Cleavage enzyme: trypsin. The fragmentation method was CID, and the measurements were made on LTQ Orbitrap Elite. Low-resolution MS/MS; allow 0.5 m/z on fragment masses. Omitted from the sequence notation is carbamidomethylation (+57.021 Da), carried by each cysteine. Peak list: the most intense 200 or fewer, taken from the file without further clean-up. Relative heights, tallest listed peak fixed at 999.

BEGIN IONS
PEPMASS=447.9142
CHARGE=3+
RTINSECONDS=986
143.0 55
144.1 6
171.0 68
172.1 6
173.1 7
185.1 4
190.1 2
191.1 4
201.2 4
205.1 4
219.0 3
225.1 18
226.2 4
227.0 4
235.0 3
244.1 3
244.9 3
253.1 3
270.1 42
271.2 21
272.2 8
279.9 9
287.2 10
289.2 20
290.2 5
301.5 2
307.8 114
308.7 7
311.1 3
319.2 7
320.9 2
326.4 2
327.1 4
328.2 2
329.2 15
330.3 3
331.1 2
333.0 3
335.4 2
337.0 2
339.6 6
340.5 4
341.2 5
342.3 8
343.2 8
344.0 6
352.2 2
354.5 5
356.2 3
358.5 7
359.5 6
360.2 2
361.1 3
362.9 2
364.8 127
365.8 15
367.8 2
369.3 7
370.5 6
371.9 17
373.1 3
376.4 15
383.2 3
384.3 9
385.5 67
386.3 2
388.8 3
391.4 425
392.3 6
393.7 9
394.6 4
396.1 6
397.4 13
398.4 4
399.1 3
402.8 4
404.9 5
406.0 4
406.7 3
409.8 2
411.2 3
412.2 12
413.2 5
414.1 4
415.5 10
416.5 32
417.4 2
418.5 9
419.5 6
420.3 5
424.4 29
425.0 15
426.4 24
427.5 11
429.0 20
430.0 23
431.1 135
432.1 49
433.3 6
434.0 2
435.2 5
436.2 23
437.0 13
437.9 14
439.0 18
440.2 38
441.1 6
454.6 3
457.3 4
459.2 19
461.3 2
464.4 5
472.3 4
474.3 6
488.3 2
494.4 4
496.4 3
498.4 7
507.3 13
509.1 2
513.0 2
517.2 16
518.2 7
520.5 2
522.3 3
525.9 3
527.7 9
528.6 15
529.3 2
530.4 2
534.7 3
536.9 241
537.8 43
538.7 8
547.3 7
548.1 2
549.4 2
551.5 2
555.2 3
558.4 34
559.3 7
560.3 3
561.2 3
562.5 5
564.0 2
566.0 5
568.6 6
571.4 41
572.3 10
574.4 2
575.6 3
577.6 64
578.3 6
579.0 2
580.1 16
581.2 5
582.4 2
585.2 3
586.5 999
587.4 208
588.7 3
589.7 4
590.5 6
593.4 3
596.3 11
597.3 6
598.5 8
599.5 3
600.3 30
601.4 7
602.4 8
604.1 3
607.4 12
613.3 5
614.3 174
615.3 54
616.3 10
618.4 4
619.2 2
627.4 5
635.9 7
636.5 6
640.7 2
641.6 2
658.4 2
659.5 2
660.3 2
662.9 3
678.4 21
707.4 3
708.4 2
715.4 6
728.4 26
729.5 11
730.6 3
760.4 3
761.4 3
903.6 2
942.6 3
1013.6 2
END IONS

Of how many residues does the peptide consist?
It contains 12 residues.

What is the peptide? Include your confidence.
AVVK[Acetyl]CKPTSPGR, probability 90%; or AVVKCK[Acetyl]PTSPGR, probability 10%
Localization is not certain.

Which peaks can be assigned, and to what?
614.3: y(6) | 307.8: y(6)^2+ | 536.9: y(9)^2+ | 586.5: y(10)^2+ | 391.4: y(10)^3+ | 424.4: y(11)^3+ | 171.0: b(2) | 270.1: b(3) | 440.2: b(4) | 600.3: b(5) | 728.4: b(6) | 364.8: b(6)^2+ | 143.0: a(2) | 441.1: b(4) isotope | 601.4: b(5) isotope | 615.3: y(6) isotope | 729.5: b(6) isotope